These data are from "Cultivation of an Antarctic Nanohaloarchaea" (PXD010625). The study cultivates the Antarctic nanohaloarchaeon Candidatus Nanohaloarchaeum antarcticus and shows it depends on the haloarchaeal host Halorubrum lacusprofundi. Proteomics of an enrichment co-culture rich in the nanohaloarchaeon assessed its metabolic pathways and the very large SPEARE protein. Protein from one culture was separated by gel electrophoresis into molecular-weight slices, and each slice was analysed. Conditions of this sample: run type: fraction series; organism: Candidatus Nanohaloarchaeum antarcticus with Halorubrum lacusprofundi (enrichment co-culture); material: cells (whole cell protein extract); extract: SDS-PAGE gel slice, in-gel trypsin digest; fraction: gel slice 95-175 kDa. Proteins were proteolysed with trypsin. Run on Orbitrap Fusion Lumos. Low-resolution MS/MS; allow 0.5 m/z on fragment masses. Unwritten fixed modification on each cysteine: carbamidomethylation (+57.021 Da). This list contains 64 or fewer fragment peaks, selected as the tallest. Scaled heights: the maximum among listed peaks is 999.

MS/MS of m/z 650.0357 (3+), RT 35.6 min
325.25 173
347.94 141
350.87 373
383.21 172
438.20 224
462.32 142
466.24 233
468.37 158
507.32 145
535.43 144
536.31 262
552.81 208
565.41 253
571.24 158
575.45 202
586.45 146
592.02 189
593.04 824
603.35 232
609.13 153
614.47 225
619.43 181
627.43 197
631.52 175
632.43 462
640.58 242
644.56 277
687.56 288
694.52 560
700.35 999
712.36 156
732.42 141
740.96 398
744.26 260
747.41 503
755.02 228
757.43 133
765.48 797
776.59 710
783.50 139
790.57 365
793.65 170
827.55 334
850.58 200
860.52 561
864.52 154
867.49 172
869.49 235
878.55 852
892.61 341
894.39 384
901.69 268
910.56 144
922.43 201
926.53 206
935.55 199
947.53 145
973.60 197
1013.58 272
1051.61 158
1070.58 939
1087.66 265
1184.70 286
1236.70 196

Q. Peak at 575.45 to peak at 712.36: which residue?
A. The spacing of 136.91 matches histidine (H), whose residue mass is 137.06.

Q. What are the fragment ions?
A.
y4 462.32
y5 575.45
y6 712.36
y7 827.55
y8 926.53
y9 1013.58
y9++ 507.32
y10 1070.58
b4 466.24
b5 565.41
b6 694.52
b6++ 347.94
b7 765.48
b7++ 383.21
b8 878.55
b9 935.55
b9++ 468.37
b12 1236.70
b13++ 687.56
b14++ 744.26
b15++ 793.65
b17++ 901.69
b8-H2O 860.52
b17-H2O++ 892.61
a8 850.58

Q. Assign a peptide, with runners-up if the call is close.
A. RLPVVEALGSVDHIVTDK
Confidence: 0.99
Next best: none

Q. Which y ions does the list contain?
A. y4, y5, y6, y7, y8, y9 and y10.

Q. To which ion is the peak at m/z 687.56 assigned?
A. m/z 687.56 is assigned as b13++, that is, the first 13 residues (RLPVVEALGSVDH), charge 2+.